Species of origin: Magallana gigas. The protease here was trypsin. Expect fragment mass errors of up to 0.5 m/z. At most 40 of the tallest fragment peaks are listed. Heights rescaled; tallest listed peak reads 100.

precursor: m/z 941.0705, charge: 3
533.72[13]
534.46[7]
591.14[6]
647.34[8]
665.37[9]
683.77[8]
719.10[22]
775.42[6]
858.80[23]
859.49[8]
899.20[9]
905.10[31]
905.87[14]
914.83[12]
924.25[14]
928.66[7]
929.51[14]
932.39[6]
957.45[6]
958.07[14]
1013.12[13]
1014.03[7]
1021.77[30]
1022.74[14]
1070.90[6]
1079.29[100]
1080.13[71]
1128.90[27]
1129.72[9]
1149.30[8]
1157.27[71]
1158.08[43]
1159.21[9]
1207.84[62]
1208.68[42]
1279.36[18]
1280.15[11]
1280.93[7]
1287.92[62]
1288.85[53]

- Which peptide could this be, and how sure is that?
  SC(cam)C(cam)TGVDQSNYIANANPEC(cam)YRDVK (very strong)

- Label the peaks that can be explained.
  y8^2 = 533.72; y9^2 = 591.14; b6-H2O = 647.34; b6 = 665.37; y12^2 = 719.10; y13^2 = 775.42; y22^3 = 858.80; y15-H2O^2 = 905.10; y16^2 = 957.45; y17^2 = 1021.77; y18^2 = 1079.29; y19^2 = 1128.90; y20^2 = 1157.27; y21^2 = 1207.84; y22^2 = 1287.92

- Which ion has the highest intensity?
  m/z 1079.29 is y18^2: the last 18 residues (DQSNYIANANPECYRDVK), charge 2+.

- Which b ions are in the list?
  b6.

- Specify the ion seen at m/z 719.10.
  At m/z 719.10 the ion is y12^2, which denotes the last 12 residues (ANANPECYRDVK), charge 2+.

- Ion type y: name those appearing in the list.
  y8, y9, y12, y13, y16, y17, y18, y19, y20, y21 and y22.